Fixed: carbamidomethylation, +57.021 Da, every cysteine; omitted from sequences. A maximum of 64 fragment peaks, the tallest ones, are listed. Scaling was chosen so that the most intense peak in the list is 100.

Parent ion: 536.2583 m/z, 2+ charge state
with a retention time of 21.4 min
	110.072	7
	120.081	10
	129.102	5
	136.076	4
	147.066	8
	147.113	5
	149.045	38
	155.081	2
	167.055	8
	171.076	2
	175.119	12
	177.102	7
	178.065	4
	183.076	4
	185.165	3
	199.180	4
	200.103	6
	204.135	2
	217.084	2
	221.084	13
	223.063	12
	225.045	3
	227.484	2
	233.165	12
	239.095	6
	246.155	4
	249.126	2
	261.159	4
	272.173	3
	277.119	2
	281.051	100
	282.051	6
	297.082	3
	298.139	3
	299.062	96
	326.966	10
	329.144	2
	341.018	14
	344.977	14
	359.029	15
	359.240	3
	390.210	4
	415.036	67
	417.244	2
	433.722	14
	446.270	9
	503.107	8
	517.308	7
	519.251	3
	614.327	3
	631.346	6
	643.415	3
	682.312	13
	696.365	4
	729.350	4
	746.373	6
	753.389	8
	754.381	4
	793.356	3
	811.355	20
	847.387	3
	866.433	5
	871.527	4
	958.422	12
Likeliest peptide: Q(-nh3)DVDNASLAR, 0.40; or IFEYESQR, 0.25; or anything else, 0.35
Precursor neutral mass: 1070.502 Da
Fragment assignments for the leading candidate:
  175.119 y1
  246.155 y2
  298.139 a3
  359.240 y3
  446.270 y4
  517.308 y5
  614.327 y6-NH3
  631.346 y6
  729.350 y7-NH3
  746.373 y7

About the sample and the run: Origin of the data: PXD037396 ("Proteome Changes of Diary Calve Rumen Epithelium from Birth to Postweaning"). Source species: Bos taurus. Sample details: strain: Holstein; material: rumen epithelium. enzyme=trypsin. Instrument and fragmentation method: Q Exactive HF, HCD.